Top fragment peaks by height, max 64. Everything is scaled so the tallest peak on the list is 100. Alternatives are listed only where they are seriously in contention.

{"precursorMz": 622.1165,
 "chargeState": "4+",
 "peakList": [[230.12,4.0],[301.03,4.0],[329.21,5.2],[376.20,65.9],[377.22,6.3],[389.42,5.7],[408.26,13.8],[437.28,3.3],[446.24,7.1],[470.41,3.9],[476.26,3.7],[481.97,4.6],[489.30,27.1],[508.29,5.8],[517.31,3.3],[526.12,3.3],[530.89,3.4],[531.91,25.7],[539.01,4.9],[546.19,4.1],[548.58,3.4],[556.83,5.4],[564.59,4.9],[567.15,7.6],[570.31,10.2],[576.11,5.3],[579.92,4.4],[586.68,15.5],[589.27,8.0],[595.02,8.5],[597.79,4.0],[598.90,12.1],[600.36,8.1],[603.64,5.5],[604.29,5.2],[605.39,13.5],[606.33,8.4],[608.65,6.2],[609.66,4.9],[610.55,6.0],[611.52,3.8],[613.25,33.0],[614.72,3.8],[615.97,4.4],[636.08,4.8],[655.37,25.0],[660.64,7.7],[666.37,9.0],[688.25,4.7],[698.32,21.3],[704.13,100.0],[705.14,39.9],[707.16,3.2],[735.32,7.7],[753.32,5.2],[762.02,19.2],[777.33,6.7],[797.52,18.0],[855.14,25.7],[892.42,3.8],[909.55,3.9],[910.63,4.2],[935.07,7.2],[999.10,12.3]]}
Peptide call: [TMT6plex]-DLK[TMT6plex]PGNLLVNADC[Carbamidomethyl]QLK[TMT6plex] [99%]
PTMs: a TMT 6/10/11-plex tag on the N-terminus, a TMT 6/10/11-plex tag on K3, carbamidomethylation on C13 and a TMT 6/10/11-plex tag on K16; Error: +1.1 ppm; Share of listed intensity explained: 35%; From protein: Mitogen-activated protein kinase SLT2/MPK1 (SLT2, Q00772); Protein positions: 153-168; Protein's organism: Saccharomyces cerevisiae; Precursor neutral mass: 2484.437 Da; Order not fixed by the main ion series: D1-K3, P4-L7, V9-N10
Peak annotations:
ion	m/z
y1+	376.20
y1+ M+1	377.22
b3++	408.26
y2+	489.30
b7++	598.90
y3-NH3+	600.36
b8++	655.37
b10++	762.02
y4+	777.33
b11++ or b3-H2O+	797.52
b12++	855.14
y5+	892.42
b13++	935.07
b14++	999.10

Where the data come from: This sample is of Saccharomyces cerevisiae origin. Experimental condition: run type: fraction series; method: TMT 2-plex, multinotch SPS-MS3, Orbitrap Fusion; fraction: super-fraction 12. Low-resolution MS/MS; allow 0.5 m/z on fragment masses.